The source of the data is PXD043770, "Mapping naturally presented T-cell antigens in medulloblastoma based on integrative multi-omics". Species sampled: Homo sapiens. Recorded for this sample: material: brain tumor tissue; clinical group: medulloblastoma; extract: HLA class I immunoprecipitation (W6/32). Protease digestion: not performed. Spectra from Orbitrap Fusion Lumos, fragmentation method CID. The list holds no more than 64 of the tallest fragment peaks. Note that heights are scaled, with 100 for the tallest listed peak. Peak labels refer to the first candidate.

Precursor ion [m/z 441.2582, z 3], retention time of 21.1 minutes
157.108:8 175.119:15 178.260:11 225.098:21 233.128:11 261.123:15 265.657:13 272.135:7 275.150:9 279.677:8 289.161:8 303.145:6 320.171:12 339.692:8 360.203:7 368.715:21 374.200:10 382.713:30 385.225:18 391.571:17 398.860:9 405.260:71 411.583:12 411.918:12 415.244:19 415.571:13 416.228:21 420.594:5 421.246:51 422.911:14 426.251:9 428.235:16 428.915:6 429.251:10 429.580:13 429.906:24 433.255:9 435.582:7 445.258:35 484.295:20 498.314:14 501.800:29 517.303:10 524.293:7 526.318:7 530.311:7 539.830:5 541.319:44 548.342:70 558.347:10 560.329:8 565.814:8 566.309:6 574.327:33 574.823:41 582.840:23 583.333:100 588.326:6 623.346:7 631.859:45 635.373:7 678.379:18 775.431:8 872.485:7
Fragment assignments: y1 = 175.119 | y2 = 289.161 | y3 = 445.258 | y4 = 558.347 | y4 2+ = 279.677 | y8 2+ = 501.800 | y9 2+ = 583.333 | b2 = 320.171 | b3 = 433.255 | b4 = 530.311 | b4 2+ = 265.657 | b6 2+ = 382.713 | b8 2+ = 517.303 | b9 2+ = 574.327 | y1-H2O = 157.108 | y2-NH3 = 272.135 | y3-NH3 = 428.235 | y4-NH3 = 541.319 | y5-NH3 = 678.379 | y5-NH3 2+ = 339.692 | y6-NH3 = 775.431 | y7-NH3 = 872.485 | y9-NH3 2+ = 574.823 | b2-NH3 = 303.145 | b3-H2O = 415.244 | b3-NH3 = 416.228 | b6-NH3 2+ = 374.200 | b9-NH3 2+ = 565.814 | a3 = 405.260 | p-NH3 3+ = 435.582
Candidate peptides: {"RYIPPHLRNR": "near certain"}
Modifications: none
Calculated mass: 1320.7527 Da
Explained intensity: 54%
Backbone bonds with an ion: 8 of 9
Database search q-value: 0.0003
Order not fixed by the main ion series: P5-H6